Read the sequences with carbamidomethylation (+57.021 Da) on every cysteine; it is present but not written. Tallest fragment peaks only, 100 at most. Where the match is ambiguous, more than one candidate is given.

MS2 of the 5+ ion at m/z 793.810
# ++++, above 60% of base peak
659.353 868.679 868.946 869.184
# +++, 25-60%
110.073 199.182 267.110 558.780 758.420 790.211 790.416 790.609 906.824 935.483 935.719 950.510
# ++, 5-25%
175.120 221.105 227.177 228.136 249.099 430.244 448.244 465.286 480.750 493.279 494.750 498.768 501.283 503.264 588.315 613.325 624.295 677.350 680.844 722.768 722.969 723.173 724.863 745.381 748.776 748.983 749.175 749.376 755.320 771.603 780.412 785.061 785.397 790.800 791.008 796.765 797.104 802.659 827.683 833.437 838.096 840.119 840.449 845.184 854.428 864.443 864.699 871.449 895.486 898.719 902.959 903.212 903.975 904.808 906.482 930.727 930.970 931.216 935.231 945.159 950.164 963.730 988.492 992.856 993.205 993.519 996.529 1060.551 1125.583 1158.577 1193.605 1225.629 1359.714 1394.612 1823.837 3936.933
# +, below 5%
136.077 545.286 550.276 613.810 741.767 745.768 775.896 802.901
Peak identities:
175.120,y1
430.244,y4
501.283,y5
588.315,y6
659.353,y7
758.420,y8
895.486,y9
448.244,y9²⁺
996.529,y10
498.768,y10²⁺
1225.629,y12
613.325,y12²⁺
677.350,y13²⁺
1060.551,y20²⁺
797.104,y22³⁺
840.119,y23³⁺
1359.714,y25²⁺
906.824,y25³⁺
722.768,y33⁵⁺
227.177,b2
493.279,b4
988.492,b9
494.750,b9²⁺
558.780,b10²⁺
624.295,b11²⁺
680.844,b12²⁺
871.449,b23³⁺
199.182,a2
465.286,a4
790.211,p-H2O⁵⁺
110.073,H immonium
722.969,y33⁵⁺ 13C
723.173,y33⁵⁺ 13C2
790.416,p-H2O⁵⁺ 13C
840.449,y23³⁺ 13C
Proposed sequence: LIEHPSSSHQMLSEIRPQAIEQ(+0.98)VQTQTHVASAPASR - tentative / LIEHPSSSHQMLSEIRPQ(+0.98)AIEQVQTQTHVASAPASR - tentative / LIEHPSSSHQMLSEIRPQAIEQVQ(+0.98)TQTHVASAPASR - speculative
Taxon: Homo sapiens

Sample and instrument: Origin (species): Homo sapiens. The enzyme used for digestion was trypsin. Ion dissociation was performed by HCD.